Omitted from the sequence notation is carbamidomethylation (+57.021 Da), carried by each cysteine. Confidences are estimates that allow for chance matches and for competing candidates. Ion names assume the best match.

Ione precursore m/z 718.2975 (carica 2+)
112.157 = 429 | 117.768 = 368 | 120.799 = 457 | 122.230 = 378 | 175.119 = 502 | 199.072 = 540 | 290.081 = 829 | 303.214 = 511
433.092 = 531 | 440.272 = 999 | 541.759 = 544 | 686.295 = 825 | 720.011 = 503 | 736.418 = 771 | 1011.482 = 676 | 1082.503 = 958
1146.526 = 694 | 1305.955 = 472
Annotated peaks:
- 175.119: y(1)
- 290.081: b(2)
- 303.214: y(2)
- 440.272: y(3)
- 686.295: p-64(2+)
- 736.418: y(6)-64
- 1011.482: y(8)-64
- 1146.526: y(9)
Peptide call: CEACDM[+15.9949]NVHKR, highly likely, 90%
Modified residues: oxidation on M6; Bond coverage: 4 of 10; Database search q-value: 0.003; Protein match: protein kinase C (MEDL_52738, A0A8S3U3G8); Location: 47-57; Protein's organism: Mytilus edulis; Neutral mass: 1434.580 Da; Order not fixed by the main ion series: C1-E2, A3-V8

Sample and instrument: Biological source: Mytilus edulis. Recorded for this sample: material: digestive gland mitochondria; extract: phosphoprotein enrichment; treatment: hypoxia-reoxygenation (10 min anoxia, 15 min reoxygenation). The peptides result from digestion with trypsin. Data were collected on Q Exactive.